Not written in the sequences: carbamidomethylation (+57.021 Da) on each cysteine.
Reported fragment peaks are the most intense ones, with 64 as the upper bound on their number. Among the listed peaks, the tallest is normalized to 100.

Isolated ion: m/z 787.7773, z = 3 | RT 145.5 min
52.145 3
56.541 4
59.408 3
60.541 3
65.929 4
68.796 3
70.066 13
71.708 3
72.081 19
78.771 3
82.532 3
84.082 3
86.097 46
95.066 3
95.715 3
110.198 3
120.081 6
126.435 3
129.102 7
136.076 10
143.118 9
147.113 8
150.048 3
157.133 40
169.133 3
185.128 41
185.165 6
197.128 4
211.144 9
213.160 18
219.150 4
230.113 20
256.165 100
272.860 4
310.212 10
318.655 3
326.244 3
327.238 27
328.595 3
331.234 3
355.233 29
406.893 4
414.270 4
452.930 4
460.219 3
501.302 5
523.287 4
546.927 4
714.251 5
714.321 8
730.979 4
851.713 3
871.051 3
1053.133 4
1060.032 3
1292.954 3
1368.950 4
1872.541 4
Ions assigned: 147.113 y1, 414.270 y4, 501.302 y5, 185.128 b2, 256.165 b3, 355.233 b4, 129.102 y1-H2O, 157.133 a2, 327.238 a4, 169.133 internal VP-CO, 185.165 internal LV-CO, 197.128 internal VP, 211.144 internal PL, 213.160 internal LV, 310.212 internal VPL, 70.066 Imm-P, 72.081 Imm-V, 84.082 Imm-K-NH3, 86.097 Imm-L/I, 120.081 Imm-F
Best candidate: AIAVPLVDAFALSDHILNSPLGK
Match confidence: 0.90
Monoisotopic mass: 2360.3104 Da
Error: -0.1 ppm
Explained intensity: 71%
Bonds covered: 6 of 22
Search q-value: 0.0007
Organism: Cryptococcus neoformans
Observed mass: 2360.310 Da
Order not shown by the fragments: A1-I2, P5-N18, P20-G22

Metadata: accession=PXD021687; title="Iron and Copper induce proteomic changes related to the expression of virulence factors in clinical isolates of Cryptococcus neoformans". Sample source (organism): Cryptococcus neoformans VNI. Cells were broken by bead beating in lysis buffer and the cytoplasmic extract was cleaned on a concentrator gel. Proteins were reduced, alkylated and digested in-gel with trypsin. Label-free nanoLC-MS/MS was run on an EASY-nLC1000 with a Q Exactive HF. Sample conditions: strain: clinical isolate 2807 (VNI); material: cytoplasmic protein extract of yeast cells; medium: minimal medium. Proteolysis was carried out with trypsin. Note that the instrument was Q Exactive HF.